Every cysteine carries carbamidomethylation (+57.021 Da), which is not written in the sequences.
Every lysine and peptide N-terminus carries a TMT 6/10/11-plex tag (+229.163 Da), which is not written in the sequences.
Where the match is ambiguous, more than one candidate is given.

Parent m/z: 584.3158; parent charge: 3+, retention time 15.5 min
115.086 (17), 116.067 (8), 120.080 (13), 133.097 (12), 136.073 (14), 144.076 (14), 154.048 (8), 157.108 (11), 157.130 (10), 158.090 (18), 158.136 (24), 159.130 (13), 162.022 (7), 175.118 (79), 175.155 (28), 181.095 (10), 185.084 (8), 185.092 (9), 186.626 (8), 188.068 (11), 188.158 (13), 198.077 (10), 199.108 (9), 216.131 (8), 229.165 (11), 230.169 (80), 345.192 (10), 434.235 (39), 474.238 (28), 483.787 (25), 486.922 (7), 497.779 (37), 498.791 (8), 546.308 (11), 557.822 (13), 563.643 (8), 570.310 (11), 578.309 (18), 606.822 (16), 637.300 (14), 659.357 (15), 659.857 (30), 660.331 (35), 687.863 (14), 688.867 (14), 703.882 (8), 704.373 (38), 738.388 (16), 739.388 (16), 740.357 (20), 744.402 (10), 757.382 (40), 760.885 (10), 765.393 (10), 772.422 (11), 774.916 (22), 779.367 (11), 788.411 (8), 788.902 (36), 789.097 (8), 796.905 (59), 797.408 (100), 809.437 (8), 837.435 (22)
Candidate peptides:
#1 DEYKPPEGTTR	confident
Error: -2.7 ppm | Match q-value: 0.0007 | From protein: DNA2/NAM7 helicase helicase domain-containing protein (HaLaN_20300, A0A699ZJ50) | Protein positions: 221-231 | Measured neutral mass: 1749.926 Da | Order not shown by the fragments: P6-E7
Interpreted peaks:
136.073: Y immonium
157.108: y1-H2O
158.090: y1-NH3
175.118: y1
230.169: whole tag
345.192: b1
434.235: y4
474.238: b2
497.779: b4²⁺
546.308: b5²⁺
557.822: y8²⁺
578.309: precursor-H2O³⁺
637.300: b3
659.357: b7²⁺
660.331: y6
687.863: b8²⁺
703.882: y10²⁺
738.388: b9²⁺
740.357: y7-NH3
757.382: y7
788.902: b10²⁺

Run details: Digestion enzyme: trypsin.